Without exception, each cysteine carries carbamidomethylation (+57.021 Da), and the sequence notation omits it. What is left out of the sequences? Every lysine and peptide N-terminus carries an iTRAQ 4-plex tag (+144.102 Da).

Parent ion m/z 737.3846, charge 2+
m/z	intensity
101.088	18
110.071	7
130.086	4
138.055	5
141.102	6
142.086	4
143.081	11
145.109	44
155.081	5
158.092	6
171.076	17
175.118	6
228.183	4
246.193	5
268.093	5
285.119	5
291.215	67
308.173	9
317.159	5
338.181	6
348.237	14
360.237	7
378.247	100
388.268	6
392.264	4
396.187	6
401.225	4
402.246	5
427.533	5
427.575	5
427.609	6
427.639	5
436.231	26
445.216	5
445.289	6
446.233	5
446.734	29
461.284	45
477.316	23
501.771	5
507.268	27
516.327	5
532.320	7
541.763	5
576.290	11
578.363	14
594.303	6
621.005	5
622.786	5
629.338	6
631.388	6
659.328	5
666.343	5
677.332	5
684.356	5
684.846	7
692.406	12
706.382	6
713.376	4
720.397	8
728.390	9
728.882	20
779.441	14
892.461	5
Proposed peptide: YQASTSNTVSK
Conf.: 90%
Runners-up: n/a
Modified residues: only the fixed ones
Calculated mass: 1472.7715 Da
Matched intensity: 52%
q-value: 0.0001
Protein match: Caveolae-associated protein 2 (CAVIN2, O95810)
Position in protein: 103-113
Organism: Homo sapiens
Measured neutral mass: 1472.755 Da
Order taken from the database: none
Identified fragments: y1 = 291.215, y2 = 378.247, y3 = 477.316, y4 = 578.363, y5 = 692.406, y6 = 779.441, b1 = 308.173, b2 = 436.231, b3 = 507.268, b4 = 594.303, y2-H2O = 360.237, b4-H2O = 576.290, b5-H2O = 677.332, prec-H2O++ = 728.390, prec-NH3++ = 728.882, intact tag = 145.109

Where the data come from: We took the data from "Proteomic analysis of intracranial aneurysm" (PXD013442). Sample organism: Homo sapiens. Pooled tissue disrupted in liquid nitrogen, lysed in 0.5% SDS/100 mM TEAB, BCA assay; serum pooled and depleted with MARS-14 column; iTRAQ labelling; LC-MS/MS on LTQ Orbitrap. Sample conditions: material: brain vessel tissue; groups in itraq mix: control and three intracranial aneurysm subgroups (pooled). Enzyme used for proteolysis: trypsin. Mass spectrometer LTQ Orbitrap, fragmentation HCD.